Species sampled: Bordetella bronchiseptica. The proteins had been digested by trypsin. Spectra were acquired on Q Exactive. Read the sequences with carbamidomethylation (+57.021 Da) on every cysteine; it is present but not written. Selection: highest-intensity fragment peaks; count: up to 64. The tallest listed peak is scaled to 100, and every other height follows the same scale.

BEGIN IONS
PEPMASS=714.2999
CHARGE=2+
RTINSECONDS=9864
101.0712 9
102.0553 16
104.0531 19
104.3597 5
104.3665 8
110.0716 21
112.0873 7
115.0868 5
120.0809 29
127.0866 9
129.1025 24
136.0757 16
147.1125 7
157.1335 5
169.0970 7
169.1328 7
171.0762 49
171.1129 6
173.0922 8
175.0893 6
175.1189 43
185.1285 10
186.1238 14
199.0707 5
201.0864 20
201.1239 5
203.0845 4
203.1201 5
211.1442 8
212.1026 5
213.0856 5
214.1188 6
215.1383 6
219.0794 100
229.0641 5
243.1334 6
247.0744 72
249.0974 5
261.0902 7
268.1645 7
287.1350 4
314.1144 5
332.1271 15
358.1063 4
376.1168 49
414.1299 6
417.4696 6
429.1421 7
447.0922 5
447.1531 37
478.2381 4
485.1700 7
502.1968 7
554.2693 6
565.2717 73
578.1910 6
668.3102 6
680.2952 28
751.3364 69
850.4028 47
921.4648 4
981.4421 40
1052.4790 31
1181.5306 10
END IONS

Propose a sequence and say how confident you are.
  DMEAMVADGGFER 0.99

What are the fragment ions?
mz,ion
175.12,y1 +R
565.27,y5
680.30,y6 +D
751.34,y7 +A
850.40,y8 +V
981.44,y9 +M
1052.48,y10 +A
1181.53,y11 +E
247.07,b2 +DM
376.12,b3 +E
447.15,b4 +A
578.19,b5 +M
287.14,y2-NH3
229.06,b2-H2O
358.11,b3-H2O
429.14,b4-H2O
219.08,a2
171.11,int(VA)
173.09,int(EA-CO)
175.09,int(AM-CO)
201.09,int(EA)
203.08,int(AM)
261.09,int(ME)
314.11,int(MEA-H2O)
332.13,int(MEA)
102.06,Imm-E
104.05,Imm-M
112.09,Imm-R-NH3
120.08,Imm-F

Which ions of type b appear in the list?
b2, b3, b4 and b5.

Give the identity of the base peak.
The ion observed at m/z 219.0794 is a2. It represents the first 2 residues (DM), charge 1+, minus CO.

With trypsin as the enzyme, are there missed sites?
No site was missed.